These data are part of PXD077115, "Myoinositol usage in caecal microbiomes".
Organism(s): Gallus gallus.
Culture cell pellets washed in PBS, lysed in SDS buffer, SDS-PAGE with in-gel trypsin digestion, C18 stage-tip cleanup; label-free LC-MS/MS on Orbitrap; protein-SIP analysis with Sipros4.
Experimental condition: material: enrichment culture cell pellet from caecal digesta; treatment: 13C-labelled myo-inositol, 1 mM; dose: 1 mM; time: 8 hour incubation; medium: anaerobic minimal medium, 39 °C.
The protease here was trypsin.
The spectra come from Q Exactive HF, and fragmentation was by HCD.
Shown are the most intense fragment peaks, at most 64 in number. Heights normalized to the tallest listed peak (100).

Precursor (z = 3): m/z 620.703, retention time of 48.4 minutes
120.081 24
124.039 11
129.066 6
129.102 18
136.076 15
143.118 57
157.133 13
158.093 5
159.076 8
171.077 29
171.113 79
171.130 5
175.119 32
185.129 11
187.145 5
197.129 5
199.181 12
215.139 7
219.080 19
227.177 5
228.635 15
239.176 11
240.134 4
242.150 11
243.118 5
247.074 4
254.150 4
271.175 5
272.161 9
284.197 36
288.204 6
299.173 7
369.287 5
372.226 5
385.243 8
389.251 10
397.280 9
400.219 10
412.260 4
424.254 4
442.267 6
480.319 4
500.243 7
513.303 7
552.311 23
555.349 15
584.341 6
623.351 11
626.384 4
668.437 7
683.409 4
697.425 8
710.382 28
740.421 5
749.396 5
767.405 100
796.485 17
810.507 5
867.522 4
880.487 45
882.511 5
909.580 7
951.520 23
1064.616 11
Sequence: VALITGLQLALGSAYTLR
Confidence: 0.99
Elemental formula: C85H146N22O24
Calculated mass: 1859.0880 Da
Cleavages seen: 15 of 17
Taxon: Gallus gallus
Precursor neutral mass: 1859.087 Da
Peak annotations: 175.119 y1+; 288.204 y2+; 389.251 y3+; 552.311 y4+; 623.351 y5+; 710.382 y6+; 767.405 y7+; 880.487 y8+; 951.520 y9+; 1064.616 y10+; 171.113 b2+; 284.197 b3+; 397.280 b4+; 555.349 b6+; 668.437 b7+; 796.485 b8+; 909.580 b9+; 158.093 y1-NH3+; 271.175 y2-NH3+; 372.226 y3-NH3+; 749.396 y7-H2O+; 480.319 b5-H2O+; 143.118 a2+; 369.287 a4+; 157.133 int(AL-CO); 159.076 int(TG); 185.129 int(AL); 187.145 int(IT-CO); 197.129 int(IT-H2O); 199.181 int(LI-CO); 215.139 int(IT); 227.177 int(LI); 242.150 int(LQ); 254.150 int(ITG-H2O); 272.161 int(ITG); 299.173 int(GLQ); 385.243 int(LITG); 400.219 int(TGLQ); 136.076 immonium Y